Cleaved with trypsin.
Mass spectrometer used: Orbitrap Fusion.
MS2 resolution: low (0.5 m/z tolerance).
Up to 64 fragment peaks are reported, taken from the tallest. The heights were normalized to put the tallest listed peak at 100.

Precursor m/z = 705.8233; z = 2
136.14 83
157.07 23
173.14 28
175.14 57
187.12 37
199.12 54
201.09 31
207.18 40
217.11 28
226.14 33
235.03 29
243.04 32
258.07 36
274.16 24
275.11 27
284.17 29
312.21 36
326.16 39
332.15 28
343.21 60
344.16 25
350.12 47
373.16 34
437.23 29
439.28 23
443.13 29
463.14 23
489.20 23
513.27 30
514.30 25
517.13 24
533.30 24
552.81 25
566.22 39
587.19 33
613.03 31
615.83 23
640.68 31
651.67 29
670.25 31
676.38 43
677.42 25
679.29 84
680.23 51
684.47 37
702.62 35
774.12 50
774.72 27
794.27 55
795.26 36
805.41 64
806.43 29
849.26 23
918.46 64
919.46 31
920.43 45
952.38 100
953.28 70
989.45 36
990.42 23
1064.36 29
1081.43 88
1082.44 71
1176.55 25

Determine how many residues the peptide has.
Residues: 12.

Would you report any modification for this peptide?
No modifications to list.

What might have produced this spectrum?
ESIEGTDLEFDR
Confidence in the match: very strong

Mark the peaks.
157.07 y(1)-H2O | 175.14 y(1) | 199.12 b(2)-H2O | 217.11 b(2) | 312.21 b(3)-H2O | 437.23 y(3) | 439.28 y(7)-H2O 2+ | 566.22 y(4) | 679.29 y(5) | 794.27 y(6) | 795.26 y(6) 13C | 952.38 y(8) | 953.28 y(8) 13C | 1064.36 y(9)-NH3 | 1081.43 y(9) | 1082.44 y(9) 13C | 1176.55 y(10)-H2O